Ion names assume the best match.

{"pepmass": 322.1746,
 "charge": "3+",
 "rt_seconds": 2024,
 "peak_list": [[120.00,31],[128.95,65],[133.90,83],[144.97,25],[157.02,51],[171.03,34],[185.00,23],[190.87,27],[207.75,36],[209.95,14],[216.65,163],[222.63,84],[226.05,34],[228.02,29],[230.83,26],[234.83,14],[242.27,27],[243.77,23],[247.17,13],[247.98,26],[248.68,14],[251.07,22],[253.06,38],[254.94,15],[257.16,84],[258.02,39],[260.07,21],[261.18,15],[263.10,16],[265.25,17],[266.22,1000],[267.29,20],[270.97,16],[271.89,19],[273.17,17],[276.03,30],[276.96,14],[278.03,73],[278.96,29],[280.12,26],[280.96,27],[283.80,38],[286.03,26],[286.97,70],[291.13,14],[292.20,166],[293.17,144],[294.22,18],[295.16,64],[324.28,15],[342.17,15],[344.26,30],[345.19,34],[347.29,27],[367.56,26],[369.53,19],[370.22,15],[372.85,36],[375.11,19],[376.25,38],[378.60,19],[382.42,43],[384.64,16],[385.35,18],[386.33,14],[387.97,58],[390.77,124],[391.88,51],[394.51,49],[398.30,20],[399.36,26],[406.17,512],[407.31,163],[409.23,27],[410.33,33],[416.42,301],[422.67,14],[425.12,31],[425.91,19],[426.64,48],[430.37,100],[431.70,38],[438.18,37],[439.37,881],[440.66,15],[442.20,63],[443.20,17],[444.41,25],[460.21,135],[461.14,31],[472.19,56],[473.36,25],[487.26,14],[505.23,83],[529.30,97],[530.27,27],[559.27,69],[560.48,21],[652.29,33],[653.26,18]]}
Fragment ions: [(133.90, "y1 +D"), (278.03, "y3 +SG"), (406.17, "y4 +K"), (505.23, "y5 +V"), (652.29, "y6 +F"), (390.77, "y7^2 +K"), (439.37, "y8^2 +P"), (185.00, "b2 +SP"), (460.21, "b4 +KF"), (559.27, "b5 +V"), (416.42, "b8^2 +KSG"), (260.07, "y3-H2O"), (430.37, "y8-H2O^2"), (295.16, "b3-H2O"), (120.00, "immonium F"), (407.31, "y4+i"), (461.14, "b4+i"), (653.26, "y6+i")]
Likeliest peptide: SPKFVKSGD
Probability: 0.99
Modifications: none; Elemental formula: C43H69N11O14; Calculated mass: 963.5025 Da; Intensity explained: 42%; Bonds covered: 7 of 8; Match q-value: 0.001; Precursor neutral mass: 963.502 Da; Termini: one end was not made by the enzyme; Order taken from the database: S7-G8

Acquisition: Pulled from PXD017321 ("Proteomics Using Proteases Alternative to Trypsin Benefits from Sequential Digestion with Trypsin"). Taxon: Schizosaccharomyces pombe OY26. The sample: strain: oy26; material: whole cell lysate; extract: in-gel digest with GluC. The protease used was Glu-C. Data were collected with CID fragmentation on LTQ Orbitrap Elite. Fragment m/z values are accurate only to about 0.5.